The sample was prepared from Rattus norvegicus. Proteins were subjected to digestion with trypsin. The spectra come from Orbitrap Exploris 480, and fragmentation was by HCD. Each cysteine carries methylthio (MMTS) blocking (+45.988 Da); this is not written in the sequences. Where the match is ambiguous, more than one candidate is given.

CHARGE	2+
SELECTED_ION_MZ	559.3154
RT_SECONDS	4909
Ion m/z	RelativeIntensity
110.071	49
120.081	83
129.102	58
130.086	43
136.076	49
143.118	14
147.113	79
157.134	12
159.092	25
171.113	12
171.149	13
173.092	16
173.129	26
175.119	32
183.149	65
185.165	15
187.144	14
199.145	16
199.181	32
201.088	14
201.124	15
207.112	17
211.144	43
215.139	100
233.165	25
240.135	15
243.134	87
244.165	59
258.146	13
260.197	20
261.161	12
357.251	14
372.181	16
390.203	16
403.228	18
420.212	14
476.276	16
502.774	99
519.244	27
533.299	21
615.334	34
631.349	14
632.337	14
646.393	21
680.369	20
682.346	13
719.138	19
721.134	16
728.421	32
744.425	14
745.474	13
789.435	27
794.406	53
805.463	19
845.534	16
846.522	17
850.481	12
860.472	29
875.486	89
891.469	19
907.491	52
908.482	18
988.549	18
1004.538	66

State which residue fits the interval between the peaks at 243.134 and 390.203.
They sit 147.069 apart, and that matches phenylalanine (F) (residue mass 147.068).

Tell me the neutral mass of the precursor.
Mass (neutral) 1116.616 Da, computed as (m/z − 1.00728) × 2.

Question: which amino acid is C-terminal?
K, lysine.

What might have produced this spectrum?
IEFIEELPK - 0.99

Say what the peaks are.
y1 147.11, y2 244.17, y3 357.25, y5 615.33, y6 728.42, y7 875.49, y8 1004.54, y8²⁺ 502.77, b2 243.13, b3 390.20, b5 632.34, y1-H2O 129.10, y1-NH3 130.09, a2 215.14, int(LP-CO) 183.15, int(LP) 211.14, int(FI-CO) 233.17, int(FI) 261.16, int(IEE) 372.18, int(EFIE) 519.24, imm(F) 120.08

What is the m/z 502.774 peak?
What appears at m/z 502.774 is y8²⁺, namely the last 8 residues (EFIEELPK), charge 2+.